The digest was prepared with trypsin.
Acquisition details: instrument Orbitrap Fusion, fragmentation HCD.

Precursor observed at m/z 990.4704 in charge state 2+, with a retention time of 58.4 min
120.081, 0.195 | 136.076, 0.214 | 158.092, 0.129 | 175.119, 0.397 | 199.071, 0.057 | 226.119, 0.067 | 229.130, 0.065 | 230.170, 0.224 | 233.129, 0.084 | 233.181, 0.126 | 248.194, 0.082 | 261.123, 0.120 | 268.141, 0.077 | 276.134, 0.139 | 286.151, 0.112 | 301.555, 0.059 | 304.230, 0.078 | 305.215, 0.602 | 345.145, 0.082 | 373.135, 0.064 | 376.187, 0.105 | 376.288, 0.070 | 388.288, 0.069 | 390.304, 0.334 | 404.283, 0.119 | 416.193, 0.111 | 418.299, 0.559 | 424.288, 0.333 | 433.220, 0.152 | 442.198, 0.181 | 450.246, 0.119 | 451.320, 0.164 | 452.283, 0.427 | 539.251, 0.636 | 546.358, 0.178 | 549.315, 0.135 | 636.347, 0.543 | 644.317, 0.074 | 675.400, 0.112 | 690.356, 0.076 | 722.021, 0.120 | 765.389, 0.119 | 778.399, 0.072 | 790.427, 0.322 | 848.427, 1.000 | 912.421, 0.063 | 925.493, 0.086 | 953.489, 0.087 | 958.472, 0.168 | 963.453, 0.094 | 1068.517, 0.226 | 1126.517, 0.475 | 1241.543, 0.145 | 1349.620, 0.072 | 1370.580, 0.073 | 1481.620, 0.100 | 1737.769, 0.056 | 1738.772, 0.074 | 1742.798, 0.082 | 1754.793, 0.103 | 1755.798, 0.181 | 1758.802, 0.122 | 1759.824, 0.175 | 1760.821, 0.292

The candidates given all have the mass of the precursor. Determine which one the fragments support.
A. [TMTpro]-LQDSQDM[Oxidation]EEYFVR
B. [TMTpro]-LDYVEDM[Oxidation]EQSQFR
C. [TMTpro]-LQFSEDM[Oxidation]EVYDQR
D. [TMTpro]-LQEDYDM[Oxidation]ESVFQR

D, namely [TMTpro]-LQEDYDM[Oxidation]ESVFQR. A count of matched b and y ions gives 3 for A, 3 for B, 3 for C and 12 for D.

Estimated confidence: very strong
Fragment annotation: [(120.081, "immonium F"), (136.076, "immonium Y"), (158.092, "y1-NH3"), (175.119, "y1"), (286.151, "y2-NH3"), (305.215, "cleaved tag"), (373.135, "internal QED"), (390.304, "a1"), (418.299, "b1"), (433.220, "y3-NH3"), (450.246, "y3"), (546.358, "b2"), (549.315, "y4"), (636.347, "y5"), (675.400, "b3"), (765.389, "y6"), (790.427, "b4"), (848.427, "y7-CH4SO"), (912.421, "y7"), (925.493, "a5"), (953.489, "b5"), (958.472, "precursor-CH4SO²⁺"), (963.453, "y8-CH4SO"), (1068.517, "b6"), (1126.517, "y9-CH4SO"), (1241.543, "y10-CH4SO"), (1370.580, "y11-CH4SO")]